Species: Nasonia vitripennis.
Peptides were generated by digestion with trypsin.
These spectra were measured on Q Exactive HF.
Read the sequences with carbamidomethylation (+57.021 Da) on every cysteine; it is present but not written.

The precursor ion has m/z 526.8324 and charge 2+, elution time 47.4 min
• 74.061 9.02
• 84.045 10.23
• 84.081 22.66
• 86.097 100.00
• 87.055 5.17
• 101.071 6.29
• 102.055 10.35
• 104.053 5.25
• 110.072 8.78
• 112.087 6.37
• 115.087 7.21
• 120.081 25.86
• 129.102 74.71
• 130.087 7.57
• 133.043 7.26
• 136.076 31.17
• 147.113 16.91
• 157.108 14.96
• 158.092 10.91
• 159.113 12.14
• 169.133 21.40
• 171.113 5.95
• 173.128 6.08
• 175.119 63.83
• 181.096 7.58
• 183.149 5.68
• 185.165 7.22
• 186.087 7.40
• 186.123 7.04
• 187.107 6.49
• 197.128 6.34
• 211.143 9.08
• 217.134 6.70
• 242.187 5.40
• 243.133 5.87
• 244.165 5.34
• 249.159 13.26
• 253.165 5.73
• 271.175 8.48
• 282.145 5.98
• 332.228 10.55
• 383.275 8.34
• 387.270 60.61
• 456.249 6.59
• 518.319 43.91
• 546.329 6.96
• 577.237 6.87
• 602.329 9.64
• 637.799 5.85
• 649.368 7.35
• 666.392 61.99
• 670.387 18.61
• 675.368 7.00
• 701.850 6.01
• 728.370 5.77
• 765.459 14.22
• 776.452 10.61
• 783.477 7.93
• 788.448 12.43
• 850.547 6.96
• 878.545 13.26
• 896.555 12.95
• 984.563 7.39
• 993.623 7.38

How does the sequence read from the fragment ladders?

The neutral mass calculated from the precursor m/z 526.8324 and charge 2+ is 1051.650 Da.

The y ions, taken from the C-terminus, build up from water plus a proton (19.018):
y1 175.119: +156.101 = R
y3 387.270: +212.151 = possibly L/I + V (order not shown)
y ion 670.387: +283.117 = possibly P + W (order not shown)
y ion 783.477: +113.090 = L/I
y ion 896.555: +113.078 = L/I
End of the y ladder to MH+: 156.10 = R

b ladder, read from the N-terminal end, beginning with a proton (1.007):
b ion 383.275: +382.268 = a stretch of undetermined residues
b ion 666.392: +283.117 = possibly P + W (order not shown)
b ion 765.459: +99.067 = V
b ion 878.545: +113.086 = L/I
Gap between the last b ion and the whole peptide (MH+, less water): 156.10 = R

From these steps alone: RLL<283.117>VLR. Read L as L or I.

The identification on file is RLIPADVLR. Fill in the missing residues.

The gap of 283.117 is PAD, calculated 283.117.
Calculated mass 1051.650 Da; observed 1051.650 Da.

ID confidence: 99%
Labelled peaks:
  175.12 y(1)
  387.27 y(3)
  670.39 y(6)
  783.48 y(7)
  896.56 y(8)
  383.28 b(3)
  666.39 b(6)
  765.46 b(7)
  878.55 b(8)
  157.11 y(1)-H2O
  158.09 y(1)-NH3
  271.18 y(2)-NH3
  253.17 b(2)-NH3
  649.37 b(6)-NH3
  850.55 a(8)
  518.32 p-NH3^2
  183.15 internal-IP-CO
  211.14 internal-IP
  86.10 immonium L/I
  112.09 immonium R-NH3